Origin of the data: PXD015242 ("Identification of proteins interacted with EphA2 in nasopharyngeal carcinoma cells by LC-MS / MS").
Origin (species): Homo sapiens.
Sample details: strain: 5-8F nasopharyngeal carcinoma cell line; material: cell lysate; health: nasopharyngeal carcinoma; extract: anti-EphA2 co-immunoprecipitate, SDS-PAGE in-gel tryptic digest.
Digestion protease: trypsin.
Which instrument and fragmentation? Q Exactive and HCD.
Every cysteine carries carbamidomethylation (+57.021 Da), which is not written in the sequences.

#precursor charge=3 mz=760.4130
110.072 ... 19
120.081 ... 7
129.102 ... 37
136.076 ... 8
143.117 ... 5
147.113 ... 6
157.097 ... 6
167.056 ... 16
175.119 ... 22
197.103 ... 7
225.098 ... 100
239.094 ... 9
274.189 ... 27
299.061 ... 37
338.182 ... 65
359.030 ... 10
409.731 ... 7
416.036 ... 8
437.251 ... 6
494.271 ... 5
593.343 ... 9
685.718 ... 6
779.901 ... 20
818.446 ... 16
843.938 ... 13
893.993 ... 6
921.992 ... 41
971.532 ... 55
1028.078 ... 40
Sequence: SHLVGVKPFEADRANVVGEVR
P(correct): 90%
Modifications: none
Molecular formula: C100H163N31O30
Precursor mass error: -0.5 ppm
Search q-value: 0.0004
Protein: Protein transport protein Sec16A (SEC16A, O15027)
Protein positions: 616-636
Precursor neutral mass: 2278.217 Da
Order not shown by the fragments: S1-H2, P8-E19
Matched peaks: 110.07 (immonium H) | 120.08 (immonium F) | 129.10 (int VG-CO) | 157.10 (int VG) | 175.12 (y1) | 197.10 (a2) | 225.10 (b2) | 274.19 (y2) | 338.18 (b3) | 437.25 (b4) | 494.27 (b5) | 593.34 (b6) | 685.72 (y19³⁺) | 779.90 (y14²⁺) | 843.94 (y15²⁺) | 921.99 (y17²⁺) | 971.53 (y18²⁺) | 1028.08 (y19²⁺)